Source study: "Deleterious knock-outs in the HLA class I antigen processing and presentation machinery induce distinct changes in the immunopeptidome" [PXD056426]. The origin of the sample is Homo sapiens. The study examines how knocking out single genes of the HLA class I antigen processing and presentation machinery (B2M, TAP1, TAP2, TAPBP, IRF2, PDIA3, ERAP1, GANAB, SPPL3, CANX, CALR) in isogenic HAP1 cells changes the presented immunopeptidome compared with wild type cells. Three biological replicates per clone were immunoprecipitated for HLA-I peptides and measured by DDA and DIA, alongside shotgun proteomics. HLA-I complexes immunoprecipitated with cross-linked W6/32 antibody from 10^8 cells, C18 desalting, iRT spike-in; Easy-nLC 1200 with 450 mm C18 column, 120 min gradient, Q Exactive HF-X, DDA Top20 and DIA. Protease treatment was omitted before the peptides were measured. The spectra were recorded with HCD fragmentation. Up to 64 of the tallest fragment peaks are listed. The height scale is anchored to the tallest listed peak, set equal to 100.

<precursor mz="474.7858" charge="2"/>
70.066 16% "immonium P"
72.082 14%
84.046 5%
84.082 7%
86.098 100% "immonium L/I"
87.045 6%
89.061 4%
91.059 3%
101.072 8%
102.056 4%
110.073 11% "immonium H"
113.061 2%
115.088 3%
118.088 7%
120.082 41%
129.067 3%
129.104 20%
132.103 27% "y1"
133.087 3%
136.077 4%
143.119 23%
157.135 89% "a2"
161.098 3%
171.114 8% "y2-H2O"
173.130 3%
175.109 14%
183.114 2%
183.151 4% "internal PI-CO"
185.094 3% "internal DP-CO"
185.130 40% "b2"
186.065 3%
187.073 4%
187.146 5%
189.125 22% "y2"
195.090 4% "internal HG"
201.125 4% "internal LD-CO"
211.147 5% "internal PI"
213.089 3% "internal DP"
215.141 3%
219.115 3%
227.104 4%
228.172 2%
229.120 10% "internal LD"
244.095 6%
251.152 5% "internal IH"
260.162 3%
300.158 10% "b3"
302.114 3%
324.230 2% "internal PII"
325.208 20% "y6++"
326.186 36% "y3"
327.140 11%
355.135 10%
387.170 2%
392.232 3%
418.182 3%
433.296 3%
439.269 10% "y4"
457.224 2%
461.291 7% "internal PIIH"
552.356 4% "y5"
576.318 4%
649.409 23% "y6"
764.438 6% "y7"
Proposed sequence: ALDPIIHGL (prob. 99%)
Modified residues: none | Bonds covered: 7 of 8 | Neutral mass: 947.557 Da